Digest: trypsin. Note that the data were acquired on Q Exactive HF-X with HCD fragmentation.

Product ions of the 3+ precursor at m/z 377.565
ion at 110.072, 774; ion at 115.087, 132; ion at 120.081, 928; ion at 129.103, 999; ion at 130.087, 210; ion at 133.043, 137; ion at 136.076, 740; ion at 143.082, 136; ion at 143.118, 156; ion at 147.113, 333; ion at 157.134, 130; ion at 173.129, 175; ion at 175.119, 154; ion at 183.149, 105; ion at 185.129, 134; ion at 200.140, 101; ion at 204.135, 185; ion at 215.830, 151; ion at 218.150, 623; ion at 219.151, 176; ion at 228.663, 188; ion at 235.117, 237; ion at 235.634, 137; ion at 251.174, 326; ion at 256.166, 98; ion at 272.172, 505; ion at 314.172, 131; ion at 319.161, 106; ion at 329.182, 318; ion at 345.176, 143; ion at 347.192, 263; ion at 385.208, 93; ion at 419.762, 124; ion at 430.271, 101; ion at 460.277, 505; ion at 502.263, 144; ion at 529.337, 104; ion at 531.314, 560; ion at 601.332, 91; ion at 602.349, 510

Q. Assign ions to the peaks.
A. 147.113 is y1 | 218.150 is y2 | 347.192 is y3 | 460.277 is y4 | 531.314 is y5 | 602.349 is y6 | 430.271 is b4 | 529.337 is b5 | 129.103 is y1-H2O | 130.087 is y1-NH3 | 200.140 is y2-H2O | 329.182 is y3-H2O | 256.166 is b5-H2O²⁺ | 314.172 is int. ALE | 385.208 is int. AALE

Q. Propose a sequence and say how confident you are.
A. LKSTVAALEAK (firm, 99%)

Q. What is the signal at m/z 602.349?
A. m/z 602.349 = y6; the last 6 residues (AALEAK), charge 1+.

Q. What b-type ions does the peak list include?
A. b4 and b5.